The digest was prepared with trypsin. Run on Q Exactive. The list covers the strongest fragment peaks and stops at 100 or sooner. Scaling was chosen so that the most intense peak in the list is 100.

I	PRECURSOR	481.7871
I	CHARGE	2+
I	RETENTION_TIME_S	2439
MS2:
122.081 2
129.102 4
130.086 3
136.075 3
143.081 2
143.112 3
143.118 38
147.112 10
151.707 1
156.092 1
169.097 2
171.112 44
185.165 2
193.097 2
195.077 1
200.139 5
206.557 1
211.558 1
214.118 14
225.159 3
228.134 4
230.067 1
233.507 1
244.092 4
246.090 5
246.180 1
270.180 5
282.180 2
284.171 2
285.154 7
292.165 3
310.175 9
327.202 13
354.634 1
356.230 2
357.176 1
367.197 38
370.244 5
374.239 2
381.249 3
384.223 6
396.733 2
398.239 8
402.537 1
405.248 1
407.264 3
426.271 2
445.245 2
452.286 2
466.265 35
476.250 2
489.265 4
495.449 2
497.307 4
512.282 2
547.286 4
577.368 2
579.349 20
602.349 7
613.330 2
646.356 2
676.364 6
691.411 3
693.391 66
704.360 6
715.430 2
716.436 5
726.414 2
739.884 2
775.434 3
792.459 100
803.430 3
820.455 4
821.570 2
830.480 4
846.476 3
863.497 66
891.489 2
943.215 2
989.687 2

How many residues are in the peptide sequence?
The peptide has 9 residues.

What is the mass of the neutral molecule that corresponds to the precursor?
Neutral mass = 2 × (m/z − 1.00728) = 961.560 Da.

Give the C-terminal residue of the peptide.
Lysine, written K.

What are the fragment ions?
129.102: y1-H2O; 130.086: y1-NH3; 136.075: Y immonium; 143.118: a2; 147.112: y1; 171.112: b2; 200.139: int(NI-CO); 214.118: int(VN); 228.134: int(NI); 270.180: b3; 285.154: int(AVN); 292.165: y2-H2O; 310.175: y2; 327.202: int(VNI); 356.230: a4; 367.197: y3; 384.223: b4; 396.733: y7 2+; 398.239: int(AVNI); 426.271: int(VNIV); 466.265: y4; 497.307: b5; 579.349: y5; 676.364: y6-NH3; 693.391: y6; 775.434: y7-NH3; 792.459: y7; 846.476: y8-NH3; 863.497: y8

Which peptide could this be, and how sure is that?
* VAVNIVGYK, probability 0.99
Apparently also in the isolation window: MNIIDQVK/2 at m/z 480.76, with 246.090: b2; 246.180: y2; 374.239: y3; 489.265: y4; 602.349: y5; 715.430: y6